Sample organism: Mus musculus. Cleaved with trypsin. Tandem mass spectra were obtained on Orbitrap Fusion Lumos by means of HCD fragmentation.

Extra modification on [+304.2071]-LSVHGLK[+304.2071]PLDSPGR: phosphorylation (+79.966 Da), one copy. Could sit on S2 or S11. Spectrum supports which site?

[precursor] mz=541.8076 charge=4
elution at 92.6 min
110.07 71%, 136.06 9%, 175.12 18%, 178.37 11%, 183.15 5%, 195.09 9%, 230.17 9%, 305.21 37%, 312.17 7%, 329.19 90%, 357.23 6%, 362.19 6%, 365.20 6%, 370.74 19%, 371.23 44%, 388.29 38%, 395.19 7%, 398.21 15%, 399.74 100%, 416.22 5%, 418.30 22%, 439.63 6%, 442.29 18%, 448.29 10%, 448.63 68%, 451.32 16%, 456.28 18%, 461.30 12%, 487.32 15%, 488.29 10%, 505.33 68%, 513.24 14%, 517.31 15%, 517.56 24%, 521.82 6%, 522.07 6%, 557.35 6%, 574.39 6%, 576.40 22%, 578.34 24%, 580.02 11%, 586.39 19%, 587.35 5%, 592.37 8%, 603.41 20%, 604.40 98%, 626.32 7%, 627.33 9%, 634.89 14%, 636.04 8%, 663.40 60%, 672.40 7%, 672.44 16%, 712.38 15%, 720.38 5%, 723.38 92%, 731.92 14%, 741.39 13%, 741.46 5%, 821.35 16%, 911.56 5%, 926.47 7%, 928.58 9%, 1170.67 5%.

S11 accounts for b5++ at 399.74, b7+++ at 448.63 and b3 at 604.40, which S2 cannot do. The site is S11, and the peptide is written [+304.2071]-LSVHGLK[+304.2071]PLDS[+79.9663]PGR.

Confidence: confident
Peak labels: 110.07 H immonium; 175.12 y1; 195.09 HG internal; 305.21 tag ion; 312.17 y3-NH3; 329.19 y3; 362.19 y7-H3PO4++; 371.23 b4++; 398.21 y4-H3PO4; 399.74 b5++; 418.30 b1; 448.63 b7+++; 456.28 b6++; 487.32 b2-H2O; 505.33 b2; 513.24 y5-H3PO4; 517.31 precursor-H3PO4++++; 517.56 precursor-H3PO4++++ isotope; 576.40 a3; 578.34 y8-H3PO4++; 586.39 b3-H2O; 603.41 GLK[+304.2071] internal; 604.40 b3; 626.32 y6-H3PO4; 627.33 y8++; 634.89 y9-H3PO4++; 663.40 y10-H3PO4++; 672.44 b7++; 712.38 y10++; 723.38 y7-H3PO4; 731.92 y11-H3PO4++; 741.46 b4; 821.35 y7; 911.56 b6